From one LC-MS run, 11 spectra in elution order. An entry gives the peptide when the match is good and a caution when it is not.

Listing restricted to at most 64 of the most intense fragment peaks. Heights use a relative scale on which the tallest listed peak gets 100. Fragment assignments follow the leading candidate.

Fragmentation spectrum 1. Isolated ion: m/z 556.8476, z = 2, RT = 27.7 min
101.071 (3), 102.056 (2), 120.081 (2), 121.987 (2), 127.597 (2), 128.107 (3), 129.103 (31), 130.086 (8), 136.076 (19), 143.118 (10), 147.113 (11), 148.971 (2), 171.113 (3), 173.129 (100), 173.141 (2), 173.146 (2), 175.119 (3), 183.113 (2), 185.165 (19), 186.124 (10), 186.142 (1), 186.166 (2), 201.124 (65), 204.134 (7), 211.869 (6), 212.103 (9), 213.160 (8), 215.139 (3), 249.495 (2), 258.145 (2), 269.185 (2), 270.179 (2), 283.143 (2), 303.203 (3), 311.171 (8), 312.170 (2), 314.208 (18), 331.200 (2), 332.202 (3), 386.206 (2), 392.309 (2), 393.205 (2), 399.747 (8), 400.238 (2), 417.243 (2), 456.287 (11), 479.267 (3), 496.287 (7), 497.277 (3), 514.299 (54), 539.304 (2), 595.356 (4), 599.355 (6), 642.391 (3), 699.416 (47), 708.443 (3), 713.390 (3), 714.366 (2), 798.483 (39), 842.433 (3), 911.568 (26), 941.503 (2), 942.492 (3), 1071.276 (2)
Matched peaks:
mz,ion
147.113,y1
204.134,y2
303.203,y3
417.243,y4
514.299,y5
642.391,y6
699.416,y7
798.483,y8
399.747,y8(2+)
911.568,y9
456.287,y9(2+)
201.124,b2
314.208,b3
129.103,y1-18
130.086,y1-17
186.124,y2-18
497.277,y5-17
183.113,b2-18
173.129,a2
185.165,int(VI-28)
212.103,int(PN)
213.160,int(VI)
270.179,int(IVG)
311.171,int(PNV)
Rank 1: TVIVGKPNVGK selected as M+1 (confident)
Molecular formula: C50H90N14O14
Order taken from the database: T1-V2

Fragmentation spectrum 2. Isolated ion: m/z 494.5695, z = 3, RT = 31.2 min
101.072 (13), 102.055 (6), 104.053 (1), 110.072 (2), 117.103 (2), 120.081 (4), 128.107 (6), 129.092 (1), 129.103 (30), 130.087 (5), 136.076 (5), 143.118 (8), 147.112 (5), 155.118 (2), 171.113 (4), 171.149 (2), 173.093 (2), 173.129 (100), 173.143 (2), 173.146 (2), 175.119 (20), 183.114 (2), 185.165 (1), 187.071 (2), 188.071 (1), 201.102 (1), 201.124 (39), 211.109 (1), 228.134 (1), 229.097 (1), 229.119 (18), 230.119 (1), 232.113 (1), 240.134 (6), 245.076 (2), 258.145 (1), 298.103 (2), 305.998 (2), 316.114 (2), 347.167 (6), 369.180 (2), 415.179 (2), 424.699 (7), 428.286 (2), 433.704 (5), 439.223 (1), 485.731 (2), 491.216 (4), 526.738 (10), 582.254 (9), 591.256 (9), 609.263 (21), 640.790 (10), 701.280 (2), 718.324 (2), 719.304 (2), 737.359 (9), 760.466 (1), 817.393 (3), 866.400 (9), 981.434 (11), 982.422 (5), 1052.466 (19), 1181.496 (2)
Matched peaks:
mz,ion
175.119,y1
347.167,y3
609.263,y5
737.359,y6
369.180,y6(2+)
866.400,y7
433.704,y7(2+)
981.434,y8
491.216,y8(2+)
1052.466,y9
526.738,y9(2+)
1181.496,y10
591.256,y10(2+)
640.790,y11(2+)
201.124,b2
424.699,y7-18(2+)
582.254,y10-18(2+)
183.114,b2-18
173.129,a2
187.071,int(AD)
211.109,int(VE-18)
229.119,int(VE)
240.134,int(EK-18)
245.076,int(DE)
258.145,int(EK)
298.103,int(EAD-18)
316.114,int(EAD)
415.179,int(VEAD)
102.055,E immonium
120.081,F immonium
Rank 1: TVVEADEKDFGDR selected as M+1 (confident)
Molecular formula: C62H97N17O25
Order taken from the database: T1-V2, D9-F10, G11-D12

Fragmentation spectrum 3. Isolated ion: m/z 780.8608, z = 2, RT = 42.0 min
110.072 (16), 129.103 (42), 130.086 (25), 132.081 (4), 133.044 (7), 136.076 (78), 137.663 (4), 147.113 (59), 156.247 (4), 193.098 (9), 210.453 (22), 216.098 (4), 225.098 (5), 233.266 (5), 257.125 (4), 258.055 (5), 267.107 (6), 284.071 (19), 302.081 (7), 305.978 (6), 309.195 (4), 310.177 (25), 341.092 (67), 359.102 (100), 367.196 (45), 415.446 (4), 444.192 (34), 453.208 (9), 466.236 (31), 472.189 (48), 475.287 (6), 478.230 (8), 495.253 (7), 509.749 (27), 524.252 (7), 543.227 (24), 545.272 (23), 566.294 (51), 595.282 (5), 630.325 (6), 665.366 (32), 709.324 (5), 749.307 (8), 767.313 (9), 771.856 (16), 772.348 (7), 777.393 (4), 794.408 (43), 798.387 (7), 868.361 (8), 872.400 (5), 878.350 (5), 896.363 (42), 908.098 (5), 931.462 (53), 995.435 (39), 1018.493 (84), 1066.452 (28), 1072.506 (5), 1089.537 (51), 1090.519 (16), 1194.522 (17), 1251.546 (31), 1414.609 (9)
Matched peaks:
mz,ion
147.113,y1
310.177,y2
367.196,y3
495.253,y4
566.294,y5
665.366,y6
794.408,y7
931.462,y8
466.236,y8(2+)
1018.493,y9
509.749,y9(2+)
1089.537,y10
545.272,y10(2+)
630.325,y12(2+)
302.081,b3
359.102,b4
472.189,b5
543.227,b6
767.313,b8
896.363,b9
995.435,b10
1066.452,b11
1194.522,b12
1251.546,b13
1414.609,b14
129.103,y1-18
130.086,y1-17
478.230,y4-17
777.393,y7-17
1072.506,y10-17
284.071,b3-18
341.092,b4-18
749.307,b8-18
878.350,b9-18
444.192,a5
868.361,a9
771.856,precursor-18(2+)
772.348,precursor-17(2+)
216.098,int(GTG)
225.098,int(SH)
257.125,int(AQG)
267.107,int(HE)
453.208,int(SHEV)
110.072,H immonium
136.076,Y immonium
Rank 1: C(+39.99)GTGLASHEVAQGYK (leaning)

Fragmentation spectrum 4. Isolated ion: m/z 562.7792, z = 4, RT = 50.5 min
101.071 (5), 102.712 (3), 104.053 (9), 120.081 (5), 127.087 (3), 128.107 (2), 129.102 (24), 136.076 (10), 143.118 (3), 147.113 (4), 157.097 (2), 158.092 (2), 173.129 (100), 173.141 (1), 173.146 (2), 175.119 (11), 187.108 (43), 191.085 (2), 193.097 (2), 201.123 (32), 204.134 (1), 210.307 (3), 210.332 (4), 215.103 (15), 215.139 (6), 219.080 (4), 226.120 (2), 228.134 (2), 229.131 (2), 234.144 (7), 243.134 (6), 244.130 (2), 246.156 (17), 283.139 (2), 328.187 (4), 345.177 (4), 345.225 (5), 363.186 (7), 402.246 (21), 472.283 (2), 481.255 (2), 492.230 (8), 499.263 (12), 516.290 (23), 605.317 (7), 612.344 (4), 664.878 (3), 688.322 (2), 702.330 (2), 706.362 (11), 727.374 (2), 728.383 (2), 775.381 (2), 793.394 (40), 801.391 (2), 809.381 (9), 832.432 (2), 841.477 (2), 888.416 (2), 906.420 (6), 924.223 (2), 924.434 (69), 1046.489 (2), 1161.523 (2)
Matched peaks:
mz,ion
175.119,y1
246.156,y2
345.225,y3
402.246,y4
516.290,y5
215.103,b2
328.187,b3
809.381,b14(2+)
158.092,y1-17
229.131,y2-17
499.263,y5-17
612.344,y6-17
727.374,y7-17
187.108,a2
228.134,int(GVA)
345.177,int(DKT)
728.383,y7-17+i
Rank 1: DVLEDKTEKLDSEDLNGVAR selected as M+2 (leaning) / DVLEDKTEKLDSEDLN(+0.98)GVAR selected as M+1 (doubtful)

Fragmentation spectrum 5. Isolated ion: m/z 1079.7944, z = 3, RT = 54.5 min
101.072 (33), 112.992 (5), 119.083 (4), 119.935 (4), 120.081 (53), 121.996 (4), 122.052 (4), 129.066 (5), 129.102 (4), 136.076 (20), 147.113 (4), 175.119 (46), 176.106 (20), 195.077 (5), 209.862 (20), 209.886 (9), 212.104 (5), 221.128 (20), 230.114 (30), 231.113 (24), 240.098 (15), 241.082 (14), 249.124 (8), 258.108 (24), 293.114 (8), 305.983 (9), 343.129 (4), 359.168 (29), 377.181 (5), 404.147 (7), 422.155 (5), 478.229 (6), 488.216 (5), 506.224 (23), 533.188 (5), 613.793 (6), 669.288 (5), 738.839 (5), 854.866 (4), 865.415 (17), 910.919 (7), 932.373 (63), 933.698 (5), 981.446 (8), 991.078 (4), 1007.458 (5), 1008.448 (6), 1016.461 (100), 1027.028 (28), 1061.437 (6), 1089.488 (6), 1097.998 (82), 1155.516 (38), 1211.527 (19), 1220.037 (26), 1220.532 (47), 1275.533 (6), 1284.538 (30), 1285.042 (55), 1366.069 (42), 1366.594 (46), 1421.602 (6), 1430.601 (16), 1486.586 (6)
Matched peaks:
mz,ion
175.119,y1
865.415,y7
738.839,y11(2+)
910.919,y14(2+)
1016.461,y16(2+)
1097.998,y17(2+)
1155.516,y18(2+)
1220.037,y19(2+)
1284.538,y20(2+)
1366.069,y21(2+)
1430.601,y22(2+)
249.124,b2
377.181,b3
506.224,b4
669.288,b5
1007.458,y16-18(2+)
1089.488,y17-17(2+)
1211.527,y19-17(2+)
1275.533,y20-18(2+)
1421.602,y22-18(2+)
231.113,b2-18
359.168,b3-18
488.216,b4-18
221.128,a2
478.229,a4
212.104,int(PN)
230.114,int(TQ)
240.098,int(QE-18)
258.108,int(QE)
293.114,int(EY)
404.147,int(EYE-18)
422.155,int(EYE)
101.072,Q immonium
120.081,F immonium
136.076,Y immonium
1220.532,y19(2+)+i
1285.042,y20(2+)+i
Rank 1: FTQEYEEDYPNTNERYYENYQVADR selected as M+1 (confident)
Molecular formula: C142H194N36O52
Order taken from the database: F1-T2, P10-N11, T12-E14, R15-E18, N19-D24

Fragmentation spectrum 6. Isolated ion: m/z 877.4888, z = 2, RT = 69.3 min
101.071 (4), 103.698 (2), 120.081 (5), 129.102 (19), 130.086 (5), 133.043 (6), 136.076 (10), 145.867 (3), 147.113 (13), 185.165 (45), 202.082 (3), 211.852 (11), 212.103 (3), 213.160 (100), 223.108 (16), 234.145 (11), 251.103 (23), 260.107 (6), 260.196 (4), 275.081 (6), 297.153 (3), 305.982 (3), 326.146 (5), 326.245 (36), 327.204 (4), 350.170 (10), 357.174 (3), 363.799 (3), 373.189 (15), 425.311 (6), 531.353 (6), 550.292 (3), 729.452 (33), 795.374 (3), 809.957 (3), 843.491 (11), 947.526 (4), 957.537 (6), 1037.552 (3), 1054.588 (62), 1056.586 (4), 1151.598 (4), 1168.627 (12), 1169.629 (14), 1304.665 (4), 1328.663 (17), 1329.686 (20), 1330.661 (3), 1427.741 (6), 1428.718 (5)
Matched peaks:
mz,ion
147.113,y1
260.196,y2
531.353,y5
729.452,y7
843.491,y8
957.537,y9
1054.588,y10
1168.627,y11
1328.663,y12
1427.741,y13
213.160,b2
326.245,b3
425.311,b4
129.102,y1-18
130.086,y1-17
1037.552,y10-17
1151.598,y11-17
185.165,a2
212.103,int(NP)
260.107,int(VC(+57.02))
275.081,int(C(+57.02)N)
326.146,int(NPN)
373.189,int(IVC(+57.02))
133.043,C(cam) immonium
1169.629,y11+i
Rank 1: IVIVC(+57.02)NPNNPTGTILK selected as M+1 (confident)
Molecular formula: C77H133N21O23S
Order taken from the database: I1-V2, P10-T11, G12-I14

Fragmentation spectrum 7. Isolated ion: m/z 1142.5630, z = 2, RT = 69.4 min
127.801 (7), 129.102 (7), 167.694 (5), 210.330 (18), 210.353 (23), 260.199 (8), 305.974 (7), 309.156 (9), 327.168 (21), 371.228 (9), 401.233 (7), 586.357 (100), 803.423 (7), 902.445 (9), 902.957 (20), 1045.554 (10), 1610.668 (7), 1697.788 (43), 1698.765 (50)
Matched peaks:
mz,ion
260.199,y2
586.357,y5
401.233,b3
803.423,b7
1045.554,b9
1697.788,b14
129.102,y1-18
371.228,y3-17
309.156,int(PTQ-18)
327.168,int(PTQ)
Rank 1: IMRPAYAIEYDC(+57.02)VDPTQLK selected as M+1 (fairly confident)
Molecular formula: C101H159N25O31S2
Order taken from the database: I1-R3, P4-A7, I8-E9, Y10-D14, P15-Q17, L18-K19

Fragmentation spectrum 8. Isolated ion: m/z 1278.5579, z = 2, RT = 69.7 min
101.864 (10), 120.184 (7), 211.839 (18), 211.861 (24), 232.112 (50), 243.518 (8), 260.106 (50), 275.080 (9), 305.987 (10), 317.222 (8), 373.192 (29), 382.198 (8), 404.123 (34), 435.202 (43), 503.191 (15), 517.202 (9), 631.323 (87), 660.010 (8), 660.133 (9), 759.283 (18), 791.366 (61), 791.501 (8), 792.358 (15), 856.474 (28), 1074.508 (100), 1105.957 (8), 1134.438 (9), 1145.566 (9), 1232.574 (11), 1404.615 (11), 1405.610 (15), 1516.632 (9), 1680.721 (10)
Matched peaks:
mz,ion
435.202,y4
631.323,y6
791.366,y7
1074.508,y10
1145.566,y11
1232.574,y12
1404.615,y14
1680.721,y16
260.106,b2
373.192,b3
1516.632,y15-17
759.283,b6-17
1134.438,b9-17
232.112,a2
275.080,int(C(+57.02)N)
404.123,int(C(+57.02)NE)
503.191,int(C(+57.02)NEV)
1405.610,y14+i
Rank 1: C(+57.02)VIC(+57.02)NEVFEGDSAPSVC(+57.02)PVC(+57.02)GAK selected as M+1 (fairly confident)
Molecular formula: C105H167N29O37S4
Order taken from the database: C1-V2, C4-V7, F8-E9, G10-D11, P14-V16, P18-V19, C20-K23

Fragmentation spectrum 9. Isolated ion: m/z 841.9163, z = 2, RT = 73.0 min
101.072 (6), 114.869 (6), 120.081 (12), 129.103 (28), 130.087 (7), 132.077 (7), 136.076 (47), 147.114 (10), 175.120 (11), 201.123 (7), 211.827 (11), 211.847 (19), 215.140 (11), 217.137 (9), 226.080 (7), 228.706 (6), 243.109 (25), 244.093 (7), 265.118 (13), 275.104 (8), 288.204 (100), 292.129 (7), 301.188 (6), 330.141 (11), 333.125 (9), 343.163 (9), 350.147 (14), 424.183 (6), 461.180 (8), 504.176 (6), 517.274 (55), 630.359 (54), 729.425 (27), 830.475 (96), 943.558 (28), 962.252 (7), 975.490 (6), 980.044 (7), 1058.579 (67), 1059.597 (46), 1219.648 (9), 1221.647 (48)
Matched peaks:
mz,ion
175.120,y1
288.204,y2
517.274,y5
630.359,y6
729.425,y7
830.475,y8
943.558,y9
1058.579,y10
1221.647,y11
333.125,b3
461.180,b4
201.123,int(TV)
215.140,int(IT)
243.109,int(NQ)
292.129,int(QY)
330.141,int(SNQ)
343.163,int(IGGD)
101.072,Q immonium
136.076,Y immonium
Rank 1: MSNQYDITVIGGDLR selected as M+1 (confident)
Molecular formula: C71H116N20O25S
Order taken from the database: M1-N3, G11-D13

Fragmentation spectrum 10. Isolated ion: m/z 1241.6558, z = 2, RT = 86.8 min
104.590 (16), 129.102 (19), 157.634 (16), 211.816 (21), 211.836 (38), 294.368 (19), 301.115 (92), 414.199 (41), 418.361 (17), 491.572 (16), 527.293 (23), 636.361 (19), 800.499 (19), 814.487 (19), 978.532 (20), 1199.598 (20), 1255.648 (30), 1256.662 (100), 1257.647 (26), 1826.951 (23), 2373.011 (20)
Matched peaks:
mz,ion
814.487,y8
1255.648,y13
301.115,b3
414.199,b4
1256.662,y13+i
Rank 1: GDQIIKGDVIADGPATDLGEVALGR selected as M+2 (tentative)

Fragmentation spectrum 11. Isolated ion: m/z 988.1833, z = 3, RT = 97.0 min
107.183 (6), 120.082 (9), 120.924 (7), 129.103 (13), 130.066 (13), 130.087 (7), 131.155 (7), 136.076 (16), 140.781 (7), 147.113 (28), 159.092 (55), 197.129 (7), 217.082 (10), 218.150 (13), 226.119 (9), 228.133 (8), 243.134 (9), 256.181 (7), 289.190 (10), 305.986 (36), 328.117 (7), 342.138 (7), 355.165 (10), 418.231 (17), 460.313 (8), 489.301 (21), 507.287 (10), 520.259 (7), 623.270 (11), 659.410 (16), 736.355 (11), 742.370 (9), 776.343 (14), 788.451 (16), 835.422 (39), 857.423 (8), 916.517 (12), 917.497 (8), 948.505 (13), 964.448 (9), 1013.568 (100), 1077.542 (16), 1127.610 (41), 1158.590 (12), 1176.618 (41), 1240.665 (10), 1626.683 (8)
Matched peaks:
mz,ion
147.113,y1
218.150,y2
289.190,y3
489.301,y5
659.410,y7
788.451,y8
916.517,y9
1013.568,y10
507.287,y10(2+)
1127.610,y11
217.082,b2
623.270,b5
736.355,b6
835.422,b7
948.505,b8
1077.542,b9
1176.618,b10
129.103,y1-18
130.087,y1-17
226.119,int(PQ)
228.133,int(IN)
243.134,int(LE)
355.165,int(PQE)
136.076,Y immonium
159.092,W immonium
Rank 1: TDYDKLVLEVWTNGSINPQEGISLAAK selected as M+1 (fairly confident) / TDYDKLVLEVWTN(+0.98)GSINPQEGISLAAK (doubtful)
Molecular formula: C132H209N33O44
Order taken from the database: T1-D2, Y3-K5, W11-I16, G21-I22, S23-L24

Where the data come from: The analysed material came from Clostridioides difficile 630. Recorded for this sample: strain: 630; material: spores; extract: total spore proteins, urea 8 M. Proteolytic enzyme: trypsin. Precursors were fragmented using HCD; instrument: Q Exactive HF.